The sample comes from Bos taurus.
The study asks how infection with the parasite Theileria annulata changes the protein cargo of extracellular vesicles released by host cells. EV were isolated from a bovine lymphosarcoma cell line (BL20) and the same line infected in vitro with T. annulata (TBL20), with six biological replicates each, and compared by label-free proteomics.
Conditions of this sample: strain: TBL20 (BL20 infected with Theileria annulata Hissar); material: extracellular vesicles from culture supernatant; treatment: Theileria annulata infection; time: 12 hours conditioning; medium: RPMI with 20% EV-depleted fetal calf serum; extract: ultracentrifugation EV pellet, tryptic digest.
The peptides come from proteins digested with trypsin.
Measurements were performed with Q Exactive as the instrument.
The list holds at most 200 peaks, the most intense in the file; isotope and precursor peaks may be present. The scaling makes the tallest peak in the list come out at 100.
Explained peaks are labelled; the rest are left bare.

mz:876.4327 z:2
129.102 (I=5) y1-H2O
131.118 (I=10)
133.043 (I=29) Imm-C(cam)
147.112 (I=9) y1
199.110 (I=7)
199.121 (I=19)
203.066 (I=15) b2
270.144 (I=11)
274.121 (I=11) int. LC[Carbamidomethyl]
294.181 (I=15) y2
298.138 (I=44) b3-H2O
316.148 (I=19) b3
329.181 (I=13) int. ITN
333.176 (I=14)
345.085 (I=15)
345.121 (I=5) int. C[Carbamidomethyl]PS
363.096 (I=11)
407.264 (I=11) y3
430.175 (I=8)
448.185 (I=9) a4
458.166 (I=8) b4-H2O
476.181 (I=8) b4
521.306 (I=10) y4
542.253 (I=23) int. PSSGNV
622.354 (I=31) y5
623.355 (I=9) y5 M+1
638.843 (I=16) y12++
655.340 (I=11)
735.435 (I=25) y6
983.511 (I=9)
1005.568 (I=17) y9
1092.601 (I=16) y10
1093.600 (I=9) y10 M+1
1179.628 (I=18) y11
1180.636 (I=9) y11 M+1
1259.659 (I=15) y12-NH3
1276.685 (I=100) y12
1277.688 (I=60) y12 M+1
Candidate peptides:
#1 N[Deamidated]SLC[Carbamidomethyl]PSSGNVITNLFK: very high
PTMs: deamidation on N1 and carbamidomethylation on C4
Elemental formula: C75H122N20O26S
Monoisotopic mass: 1750.8560 Da
Mass error: -2.9 ppm
Matched intensity: 83%
From protein: CD81 antigen (CD81, Q3ZCD0)
Position in protein: 172-187
Species: Bos taurus
Order not shown by the fragments: N1-S2, G8-V10